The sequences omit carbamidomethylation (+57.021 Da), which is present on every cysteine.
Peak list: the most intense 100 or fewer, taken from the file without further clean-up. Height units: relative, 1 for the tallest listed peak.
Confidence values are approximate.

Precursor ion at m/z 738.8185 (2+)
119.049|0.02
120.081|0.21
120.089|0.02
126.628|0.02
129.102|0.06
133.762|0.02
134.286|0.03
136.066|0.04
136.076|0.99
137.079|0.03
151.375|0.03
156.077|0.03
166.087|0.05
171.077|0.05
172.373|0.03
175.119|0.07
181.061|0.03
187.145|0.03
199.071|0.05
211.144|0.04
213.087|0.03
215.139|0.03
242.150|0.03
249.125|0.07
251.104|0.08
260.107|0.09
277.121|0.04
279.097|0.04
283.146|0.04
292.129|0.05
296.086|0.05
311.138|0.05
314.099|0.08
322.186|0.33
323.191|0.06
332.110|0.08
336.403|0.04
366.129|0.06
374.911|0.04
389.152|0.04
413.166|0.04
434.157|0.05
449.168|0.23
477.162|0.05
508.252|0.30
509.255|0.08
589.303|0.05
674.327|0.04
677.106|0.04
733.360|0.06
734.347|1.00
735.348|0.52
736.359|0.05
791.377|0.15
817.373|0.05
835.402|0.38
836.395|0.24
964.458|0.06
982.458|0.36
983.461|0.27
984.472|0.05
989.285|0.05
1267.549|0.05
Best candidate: ESDYFTPQ[+0.9840]GEFR
Probability correct: 99%
Other candidates: none close
Molecular formula: C66H89N15O24 | Error: +1.3 ppm | Bonds covered: 7 of 11 | Taxon: Homo sapiens | Residues whose order the peaks leave open: E1-D3, P7-Q8, G9-E10
Fragment matches:
immonium F 120.08
immonium Y 136.08
immonium Y iso1 137.08
y1 175.12
b2-H2O 199.07
internal FT 249.13
internal DY-CO 251.10
internal EF 277.12
internal DY 279.10
internal YF-CO 283.15
internal YF 311.14
b3-H2O 314.10
y2 322.19
y2 iso1 323.19
b3 332.11
internal SDY 366.13
internal PQ[+0.9840]GE 413.17
b4-H2O 477.16
y4 508.25
y4 iso1 509.26
y6 734.35
y6 iso1 735.35
y7-H2O 817.37
y7 835.40
y8-H2O 964.46
y8 982.46
y8 iso1 983.46
y8 iso2 984.47

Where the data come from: Organism of origin: Homo sapiens. Enzyme: trypsin. Fragmentation was done with HCD.